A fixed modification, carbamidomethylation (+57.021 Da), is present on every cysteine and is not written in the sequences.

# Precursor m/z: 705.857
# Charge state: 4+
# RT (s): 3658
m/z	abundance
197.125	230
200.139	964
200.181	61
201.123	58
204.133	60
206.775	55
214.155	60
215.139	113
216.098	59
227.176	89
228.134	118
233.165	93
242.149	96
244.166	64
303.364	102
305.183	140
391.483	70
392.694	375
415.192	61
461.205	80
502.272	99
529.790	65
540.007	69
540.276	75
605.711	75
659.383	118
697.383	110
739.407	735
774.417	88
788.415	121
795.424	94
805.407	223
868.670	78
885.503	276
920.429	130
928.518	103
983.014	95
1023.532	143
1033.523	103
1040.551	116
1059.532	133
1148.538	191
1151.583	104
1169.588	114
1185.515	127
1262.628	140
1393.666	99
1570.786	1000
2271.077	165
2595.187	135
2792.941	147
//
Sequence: NIPVTNQAAIDKYMIDLDGTENKEK
Assignment confidence: 60%
Alternatives: something else 40%
Precursor neutral mass: 2819.399 Da
Ions assigned:
805.407 → y7
920.429 → y8
1033.523 → y9
1148.538 → y10
228.134 → b2
200.139 → a2
415.192 → int(TNQA)
540.276 → int(PVTNQ)

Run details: Sample source (organism): Schistosoma mansoni. Recorded for this sample: material: esophageal fragment of adult worm; time: adult, 45 days after mouse infection. Cleavage enzyme: trypsin. Data were collected on Q Exactive HF.